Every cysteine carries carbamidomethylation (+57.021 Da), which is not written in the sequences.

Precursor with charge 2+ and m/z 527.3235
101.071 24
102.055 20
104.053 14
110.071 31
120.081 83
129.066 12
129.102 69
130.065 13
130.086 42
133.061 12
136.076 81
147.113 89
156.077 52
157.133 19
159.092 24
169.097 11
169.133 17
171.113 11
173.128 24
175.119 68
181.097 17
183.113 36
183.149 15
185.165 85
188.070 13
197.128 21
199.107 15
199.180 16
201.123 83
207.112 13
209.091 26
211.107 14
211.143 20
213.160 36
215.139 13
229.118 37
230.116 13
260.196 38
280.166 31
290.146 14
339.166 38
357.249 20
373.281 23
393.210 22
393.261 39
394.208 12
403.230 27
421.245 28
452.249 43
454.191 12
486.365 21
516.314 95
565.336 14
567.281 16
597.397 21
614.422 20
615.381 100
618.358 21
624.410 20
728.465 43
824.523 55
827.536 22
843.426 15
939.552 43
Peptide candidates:
  EPVIVLIDR 90%
Theoretical neutral mass: 1052.6230 Da; Explained intensity: 22%; Bonds covered: 7 of 8; Measured neutral mass: 1052.632 Da; Order taken from the database: E1-P2
Labelled peaks:
101.071 24 none
102.055 20 a1
104.053 14 none
110.071 31 none
120.081 83 none
129.066 12 none
129.102 69 none
130.065 13 none
130.086 42 none
133.061 12 none
136.076 81 none
147.113 89 none
156.077 52 none
157.133 19 none
159.092 24 none
169.097 11 none
169.133 17 none
171.113 11 none
173.128 24 none
175.119 68 y1
181.097 17 none
183.113 36 none
183.149 15 none
185.165 85 none
188.070 13 none
197.128 21 none
199.107 15 a2
199.180 16 none
201.123 83 none
207.112 13 none
209.091 26 b2-H2O
211.107 14 none
211.143 20 none
213.160 36 none
215.139 13 none
229.118 37 none
230.116 13 none
260.196 38 none
280.166 31 none
290.146 14 y2
339.166 38 none
357.249 20 none
373.281 23 none
393.210 22 none
393.261 39 none
394.208 12 none
403.230 27 y3
421.245 28 b4-H2O
452.249 43 none
454.191 12 none
486.365 21 none
516.314 95 y4
565.336 14 none
567.281 16 none
597.397 21 none
614.422 20 none
615.381 100 y5
618.358 21 none
624.410 20 none
728.465 43 y6
824.523 55 none
827.536 22 y7
843.426 15 none
939.552 43 none

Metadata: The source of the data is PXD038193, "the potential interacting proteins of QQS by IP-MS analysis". This one is from Arabidopsis thaliana. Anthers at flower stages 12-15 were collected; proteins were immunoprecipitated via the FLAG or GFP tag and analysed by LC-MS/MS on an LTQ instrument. Conditions of this sample: material: anthers; time: flower stage 12-15; genotype: QQS overexpression (35S:QQS-Flag); extract: anti-FLAG immunoprecipitation. Protease for the digest: trypsin. The measurements used LTQ as the mass spectrometer and HCD for fragmentation.